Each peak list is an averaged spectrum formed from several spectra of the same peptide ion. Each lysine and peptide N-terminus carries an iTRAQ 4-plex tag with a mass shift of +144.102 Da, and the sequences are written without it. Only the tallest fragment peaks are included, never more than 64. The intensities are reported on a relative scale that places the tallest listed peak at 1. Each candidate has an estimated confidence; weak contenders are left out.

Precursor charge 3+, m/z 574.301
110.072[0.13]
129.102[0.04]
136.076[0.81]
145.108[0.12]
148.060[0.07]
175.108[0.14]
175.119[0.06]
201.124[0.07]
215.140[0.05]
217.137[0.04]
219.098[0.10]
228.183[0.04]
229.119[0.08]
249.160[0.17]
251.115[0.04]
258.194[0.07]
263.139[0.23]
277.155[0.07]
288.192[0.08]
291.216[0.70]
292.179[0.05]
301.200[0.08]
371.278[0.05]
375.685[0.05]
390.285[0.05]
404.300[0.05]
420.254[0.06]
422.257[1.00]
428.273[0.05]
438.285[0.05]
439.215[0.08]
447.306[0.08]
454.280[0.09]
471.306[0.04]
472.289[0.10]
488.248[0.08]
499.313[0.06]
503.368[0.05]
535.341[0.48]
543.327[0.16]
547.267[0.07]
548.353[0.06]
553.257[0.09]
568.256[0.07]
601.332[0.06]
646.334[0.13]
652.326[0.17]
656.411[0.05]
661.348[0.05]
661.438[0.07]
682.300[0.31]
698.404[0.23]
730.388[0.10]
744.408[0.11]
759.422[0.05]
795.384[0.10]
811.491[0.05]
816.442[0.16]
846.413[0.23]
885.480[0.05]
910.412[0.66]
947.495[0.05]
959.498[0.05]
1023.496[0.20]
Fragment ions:
mz,ion
291.216,y1 +K
422.257,y2 +M
535.341,y3 +I
698.404,y4 +Y
811.491,y5 +L
292.179,b1 +F
439.215,b2 +M(ox)
568.256,b3 +E
682.300,b4 +N
795.384,b5 +L
910.412,b6 +D
1023.496,b7 +L
846.413,b6-CH4SO
959.498,b7-CH4SO
201.124,internal-LD-CO
229.119,internal-LD
249.160,internal-LY-CO
277.155,internal-LY
136.076,imm. Y
145.108,cleaved tag
Match: FM(ox)ENLDLYIMK (prob. 0.99)
Chemical formula: C73[13C]6H125N15[15N]2O21S2; Explained intensity: 62%; Bond coverage: 10 of 10; Residues the ladder does not order: none

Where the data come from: The sample under study is from Plasmodium falciparum. Ion dissociation was performed by HCD.